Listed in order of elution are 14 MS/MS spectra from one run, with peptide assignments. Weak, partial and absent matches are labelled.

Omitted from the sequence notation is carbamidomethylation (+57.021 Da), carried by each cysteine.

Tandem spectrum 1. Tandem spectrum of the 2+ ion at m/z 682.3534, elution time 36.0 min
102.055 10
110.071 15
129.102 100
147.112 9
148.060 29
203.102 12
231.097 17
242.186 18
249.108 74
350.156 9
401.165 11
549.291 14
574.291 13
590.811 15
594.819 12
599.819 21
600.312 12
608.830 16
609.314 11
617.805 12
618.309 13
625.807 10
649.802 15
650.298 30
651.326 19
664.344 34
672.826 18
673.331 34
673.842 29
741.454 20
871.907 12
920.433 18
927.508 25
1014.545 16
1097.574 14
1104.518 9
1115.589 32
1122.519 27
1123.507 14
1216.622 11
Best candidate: LKEKLEGESTTE (almost certain, 99%)
Precursor error: +3.2 ppm
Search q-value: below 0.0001
Peak identities: y1 at 148.060, y2 at 249.108, y3 at 350.156, y10 at 1122.519, y11^2 at 625.807, b2 at 242.186, b6 at 741.454, b8 at 927.508, b9 at 1014.545, b10 at 1115.589, b11 at 1216.622, b11^2 at 608.830, y2-H2O at 231.097, y10-H2O at 1104.518, b10-H2O at 1097.574, b10-H2O^2 at 549.291, b11-H2O^2 at 599.819, b11-NH3^2 at 600.312, precursor-NH3^2 at 673.842, int. TT at 203.102, imm. E at 102.055

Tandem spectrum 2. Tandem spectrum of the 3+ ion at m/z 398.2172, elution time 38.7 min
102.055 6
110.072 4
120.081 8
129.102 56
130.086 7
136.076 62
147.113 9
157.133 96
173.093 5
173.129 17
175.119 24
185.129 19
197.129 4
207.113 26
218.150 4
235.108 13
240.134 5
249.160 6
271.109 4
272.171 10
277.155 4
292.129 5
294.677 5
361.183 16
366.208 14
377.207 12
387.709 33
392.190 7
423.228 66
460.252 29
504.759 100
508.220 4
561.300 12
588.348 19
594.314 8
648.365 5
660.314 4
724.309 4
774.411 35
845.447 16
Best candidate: ALYAGEKVADR (almost certain, 99%)
Precursor error: +4.2 ppm
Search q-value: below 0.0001
Peak identities: y1 at 175.119, y3 at 361.183, y4 at 460.252, y5 at 588.348, y5^2 at 294.677, y7 at 774.411, y7^2 at 387.709, y8 at 845.447, y8^2 at 423.228, y9^2 at 504.759, y10^2 at 561.300, b2 at 185.129, a2 at 157.133, int. YA-CO at 207.113, int. YA at 235.108, int. LY-CO at 249.160, int. LY at 277.155, int. YAG at 292.129, imm. E at 102.055, imm. Y at 136.076

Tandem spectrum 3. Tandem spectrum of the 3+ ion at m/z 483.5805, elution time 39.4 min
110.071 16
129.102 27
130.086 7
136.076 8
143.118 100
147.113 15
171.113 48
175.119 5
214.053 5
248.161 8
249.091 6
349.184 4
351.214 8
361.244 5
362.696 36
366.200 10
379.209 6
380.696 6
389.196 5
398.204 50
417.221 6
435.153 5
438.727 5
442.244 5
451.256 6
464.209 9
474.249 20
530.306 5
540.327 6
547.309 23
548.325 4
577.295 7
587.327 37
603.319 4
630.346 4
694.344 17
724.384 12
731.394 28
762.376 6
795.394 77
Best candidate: NRVIGM[Oxidation]GGALDSSR (highly likely, 90%)
Precursor error: -0.3 ppm
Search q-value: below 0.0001
Peak identities: y1 at 175.119, y3 at 349.184, y4 at 464.209, y5 at 577.295, y8 at 762.376, b5 at 540.327
Probable second peptide in the scan: AVTM[Oxidation]ADITK, 2+, precursor 483.25. Ions: y1 at 147.113, b2 at 171.113, y2 at 248.161, y3 at 361.244, y5 at 547.309, y6 at 694.344, y7 at 795.394

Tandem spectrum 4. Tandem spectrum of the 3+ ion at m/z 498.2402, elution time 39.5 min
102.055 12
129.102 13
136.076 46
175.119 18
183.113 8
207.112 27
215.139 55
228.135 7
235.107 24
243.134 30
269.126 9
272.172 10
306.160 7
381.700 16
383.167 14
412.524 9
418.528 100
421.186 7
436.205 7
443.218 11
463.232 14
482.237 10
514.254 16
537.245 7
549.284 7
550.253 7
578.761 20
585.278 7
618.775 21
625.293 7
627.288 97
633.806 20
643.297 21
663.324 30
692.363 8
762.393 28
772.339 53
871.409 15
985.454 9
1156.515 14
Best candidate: KLETGYYTTNM[Oxidation]R (highly likely, 90%)
Precursor error: -2.7 ppm
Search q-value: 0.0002
Peak identities: y1 at 175.119, y3 at 436.205, y4 at 537.245, y4^2 at 269.126, b6 at 692.363, imm. E at 102.055, imm. Y at 136.076
Probable second peptide in the scan: IEPGNNVEEAHMR, 3+, precursor 499.23. Ions: b2 at 243.134, y2 at 306.160, y3 at 443.218, y4 at 514.254, b6 at 625.293, y5 at 643.297, y6 at 772.339, y7 at 871.409, y8 at 985.454, y10 at 1156.515

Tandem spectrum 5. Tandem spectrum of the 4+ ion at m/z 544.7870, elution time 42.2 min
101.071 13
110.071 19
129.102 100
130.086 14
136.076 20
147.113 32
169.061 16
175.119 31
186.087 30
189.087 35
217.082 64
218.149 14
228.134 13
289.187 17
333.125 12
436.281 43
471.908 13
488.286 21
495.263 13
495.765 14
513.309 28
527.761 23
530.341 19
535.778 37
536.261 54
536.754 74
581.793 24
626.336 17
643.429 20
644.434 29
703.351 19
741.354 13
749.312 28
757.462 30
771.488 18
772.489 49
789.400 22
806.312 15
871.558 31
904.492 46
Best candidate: AKKNDLTGSVTAIKPDEM[Oxidation]NK (about even, 60%)
Peak identities: y1 at 147.113, y6 at 749.312, y10^2 at 581.793, y13^2 at 703.351, y1-H2O at 129.102, y1-NH3 at 130.086

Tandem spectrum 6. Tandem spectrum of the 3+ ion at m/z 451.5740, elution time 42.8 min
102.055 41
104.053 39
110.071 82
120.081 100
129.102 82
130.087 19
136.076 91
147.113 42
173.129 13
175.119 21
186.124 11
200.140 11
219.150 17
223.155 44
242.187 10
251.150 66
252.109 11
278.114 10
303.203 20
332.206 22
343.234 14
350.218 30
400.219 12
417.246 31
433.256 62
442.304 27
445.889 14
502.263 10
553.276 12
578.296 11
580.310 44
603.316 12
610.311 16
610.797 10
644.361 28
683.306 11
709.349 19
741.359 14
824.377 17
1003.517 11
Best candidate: KLTVSDEYNGVK (almost certain, 99%)
Precursor error: +1.3 ppm
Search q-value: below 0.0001
Peak identities: y1 at 147.113, y3 at 303.203, y4 at 417.246, y5 at 580.310, y6 at 709.349, y7 at 824.377, b2 at 242.187, b3 at 343.234, b4 at 442.304, b6 at 644.361, y1-H2O at 129.102, y1-NH3 at 130.087, y4-NH3 at 400.219, imm. E at 102.055, imm. Y at 136.076

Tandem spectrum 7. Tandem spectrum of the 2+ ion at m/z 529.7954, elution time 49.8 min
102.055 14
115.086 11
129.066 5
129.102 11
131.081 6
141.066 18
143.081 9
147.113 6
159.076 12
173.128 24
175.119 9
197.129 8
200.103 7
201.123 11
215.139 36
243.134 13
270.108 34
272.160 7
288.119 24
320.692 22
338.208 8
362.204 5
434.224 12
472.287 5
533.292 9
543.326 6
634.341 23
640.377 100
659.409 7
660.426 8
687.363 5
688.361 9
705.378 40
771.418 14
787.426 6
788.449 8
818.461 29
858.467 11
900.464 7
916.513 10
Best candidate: AAGAEALLTNK (highly likely, 90%)
Precursor error: -0.5 ppm
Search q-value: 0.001
Peak identities: y1 at 147.113, y3 at 362.204, y6 at 659.409, y7 at 788.449, y9 at 916.513, b2 at 143.081, b3 at 200.103, y1-H2O at 129.102, y7-NH3 at 771.418, a2 at 115.086, imm. E at 102.055
Probable second peptide in the scan: GTEMPASPIR, 2+, precursor 529.77. Ions: b2 at 159.076, y1 at 175.119, b3 at 288.119, y4 at 472.287, y5 at 543.326, y6 at 640.377, y8 at 900.464

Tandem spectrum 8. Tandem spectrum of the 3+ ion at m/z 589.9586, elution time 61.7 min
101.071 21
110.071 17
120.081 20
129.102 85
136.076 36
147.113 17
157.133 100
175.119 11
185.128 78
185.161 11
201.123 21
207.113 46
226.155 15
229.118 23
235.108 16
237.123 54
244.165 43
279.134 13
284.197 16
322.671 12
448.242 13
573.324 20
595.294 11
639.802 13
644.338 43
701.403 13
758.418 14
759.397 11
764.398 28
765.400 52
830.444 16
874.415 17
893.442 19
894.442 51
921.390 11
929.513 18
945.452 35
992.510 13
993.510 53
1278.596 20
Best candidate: TYPKPFLSDDSDGGLR (about even, 60%)
Peak identities: y1 at 175.119, y9 at 921.390, y12 at 1278.596, y12^2 at 639.802, b7-NH3 at 830.444, a2 at 237.123, imm. F at 120.081, imm. Y at 136.076
Probable second peptide in the scan: AIVEGINM[Oxidation]VSK, 2+, precursor 588.82. Ions: y1 at 147.113, b2 at 185.128, b3 at 284.197, y7 at 764.398, y8 at 893.442, y9 at 992.510

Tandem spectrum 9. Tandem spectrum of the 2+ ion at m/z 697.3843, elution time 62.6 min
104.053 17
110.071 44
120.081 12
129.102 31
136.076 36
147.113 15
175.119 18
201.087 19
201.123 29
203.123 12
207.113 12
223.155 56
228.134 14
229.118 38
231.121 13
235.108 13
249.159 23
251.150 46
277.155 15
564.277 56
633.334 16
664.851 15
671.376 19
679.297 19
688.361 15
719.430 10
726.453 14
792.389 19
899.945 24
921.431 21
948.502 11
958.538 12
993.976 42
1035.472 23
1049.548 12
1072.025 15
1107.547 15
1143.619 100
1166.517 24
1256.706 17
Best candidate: HIGQTMPVLLER (highly likely, 90%)
Precursor error: -0.5 ppm
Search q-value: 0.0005
Peak identities: y1 at 175.119, y6 at 726.453, y8 at 958.538, y10 at 1143.619, y11 at 1256.706, b2 at 251.150, a2 at 223.155, imm. M at 104.053, imm. H at 110.071
Probable second peptide in the scan: VEMNELDPEYR, 2+, precursor 697.82. Ions: b2 at 229.118, y4 at 564.277, y6 at 792.389, y7 at 921.431, y8 at 1035.472, y9 at 1166.517

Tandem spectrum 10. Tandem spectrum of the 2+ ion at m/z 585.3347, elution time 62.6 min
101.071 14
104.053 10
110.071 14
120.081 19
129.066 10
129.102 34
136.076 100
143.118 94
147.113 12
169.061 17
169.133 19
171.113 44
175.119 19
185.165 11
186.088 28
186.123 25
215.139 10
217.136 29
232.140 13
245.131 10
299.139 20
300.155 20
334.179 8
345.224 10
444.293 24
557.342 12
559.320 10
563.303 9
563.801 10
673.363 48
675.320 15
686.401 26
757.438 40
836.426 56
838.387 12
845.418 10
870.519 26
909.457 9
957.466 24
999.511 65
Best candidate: AVELANQVLGR (almost certain, 99%)
Precursor error: -1.3 ppm
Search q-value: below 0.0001
Peak identities: y1 at 175.119, y2 at 232.140, y3 at 345.224, y4 at 444.293, y6 at 686.401, y7 at 757.438, y8 at 870.519, b2 at 171.113, b3 at 300.155, a2 at 143.118, imm. Q at 101.071

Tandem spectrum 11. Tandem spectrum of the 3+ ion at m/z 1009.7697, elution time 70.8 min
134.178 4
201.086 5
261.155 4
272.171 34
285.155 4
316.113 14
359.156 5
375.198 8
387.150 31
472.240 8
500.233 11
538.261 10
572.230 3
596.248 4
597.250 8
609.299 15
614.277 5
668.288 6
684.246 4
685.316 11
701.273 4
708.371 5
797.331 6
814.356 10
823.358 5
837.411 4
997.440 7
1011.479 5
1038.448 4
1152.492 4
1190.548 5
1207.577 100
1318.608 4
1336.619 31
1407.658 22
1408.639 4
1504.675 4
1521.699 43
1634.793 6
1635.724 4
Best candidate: TDANGHPLLDSFNNTDYNSQSDYADPR (about even, 60%)
Peak identities: y2 at 272.171, y7 at 823.358, y9 at 1038.448, y10 at 1152.492, b6 at 596.248

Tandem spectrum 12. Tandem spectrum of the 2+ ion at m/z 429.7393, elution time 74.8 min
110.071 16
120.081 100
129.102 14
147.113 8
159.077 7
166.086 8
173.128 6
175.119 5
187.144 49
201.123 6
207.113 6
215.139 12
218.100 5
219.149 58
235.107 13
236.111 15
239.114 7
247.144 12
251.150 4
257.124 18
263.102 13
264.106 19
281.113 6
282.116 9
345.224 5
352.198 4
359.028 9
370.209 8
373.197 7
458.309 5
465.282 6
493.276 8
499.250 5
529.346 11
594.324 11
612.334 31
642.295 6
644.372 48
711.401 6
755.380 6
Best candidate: FVLELHT (almost certain, 99%)
Precursor error: -0.8 ppm
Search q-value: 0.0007
Peak identities: y2 at 257.124, y3 at 370.209, y4 at 499.250, y5 at 612.334, y6 at 711.401, b2 at 247.144, y2-H2O at 239.114, y3-H2O at 352.198, y5-H2O at 594.324, a2 at 219.149, int. LH at 251.150, int. LELH at 493.276, imm. H at 110.071, imm. F at 120.081
Probable second peptide in the scan: TLDALGLR, 2+, precursor 429.76. Ions: y1 at 175.119, b2 at 215.139, y3 at 345.224, y4 at 458.309, y5 at 529.346, y6 at 644.372

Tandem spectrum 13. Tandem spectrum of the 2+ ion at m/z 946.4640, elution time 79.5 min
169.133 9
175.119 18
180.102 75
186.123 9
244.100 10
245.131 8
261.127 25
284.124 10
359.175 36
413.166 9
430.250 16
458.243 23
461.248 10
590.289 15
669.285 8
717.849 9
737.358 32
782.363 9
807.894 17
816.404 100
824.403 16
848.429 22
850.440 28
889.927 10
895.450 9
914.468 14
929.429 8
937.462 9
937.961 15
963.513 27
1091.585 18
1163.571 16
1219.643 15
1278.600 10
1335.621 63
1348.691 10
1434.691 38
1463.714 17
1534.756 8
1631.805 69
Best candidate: LMNVVGDSIDGMKELDR (almost certain, 99%)
Precursor error: -2.4 ppm
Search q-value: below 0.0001
Peak identities: y1 at 175.119, y7 at 848.429, y10 at 1163.571, y11 at 1278.600, y12 at 1335.621, y13 at 1434.691, y13^2 at 717.849, y15^2 at 824.403, y16^2 at 889.927, b2 at 245.131, b3 at 359.175, b4 at 458.243, a4 at 430.250, precursor-H2O^2 at 937.462, precursor-NH3^2 at 937.961
Probable second peptide in the scan: LM[Oxidation]PADEQQLLFENTAR, 2+, precursor 946.46. Ions: b2 at 261.127, y4 at 461.248, y5 at 590.289, y6 at 737.358, y7 at 850.440, y9 at 1091.585, y10 at 1219.643, y11 at 1348.691, y12 at 1463.714, y13 at 1534.756, y14 at 1631.805

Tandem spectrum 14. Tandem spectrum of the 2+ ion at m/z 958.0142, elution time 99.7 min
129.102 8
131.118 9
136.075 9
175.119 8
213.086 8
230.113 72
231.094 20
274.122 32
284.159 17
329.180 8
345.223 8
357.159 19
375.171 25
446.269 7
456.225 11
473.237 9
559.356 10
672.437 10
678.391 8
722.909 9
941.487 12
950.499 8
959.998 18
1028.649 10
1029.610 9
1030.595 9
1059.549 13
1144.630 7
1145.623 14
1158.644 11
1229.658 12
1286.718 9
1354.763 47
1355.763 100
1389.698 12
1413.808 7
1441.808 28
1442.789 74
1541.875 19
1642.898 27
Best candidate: ICTVSPIDEEVILTGIR (almost certain, 99%)
Precursor error: +0.3 ppm
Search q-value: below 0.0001
Peak identities: y1 at 175.119, y3 at 345.223, y4 at 446.269, y5 at 559.356, y6 at 672.437, y9 at 1029.610, y10 at 1144.630, y12 at 1354.763, y13 at 1441.808, b2 at 274.122, b3 at 375.171, b3-H2O at 357.159, b4-H2O at 456.225, int. VSP at 284.159

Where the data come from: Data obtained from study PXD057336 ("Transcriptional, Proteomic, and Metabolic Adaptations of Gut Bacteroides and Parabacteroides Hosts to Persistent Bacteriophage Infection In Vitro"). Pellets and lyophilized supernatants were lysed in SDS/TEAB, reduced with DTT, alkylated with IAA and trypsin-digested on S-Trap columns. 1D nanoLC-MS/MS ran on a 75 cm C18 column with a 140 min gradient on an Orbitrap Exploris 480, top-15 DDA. The protease used was trypsin. Tandem mass spectra were obtained on Orbitrap Exploris 480 by means of HCD fragmentation.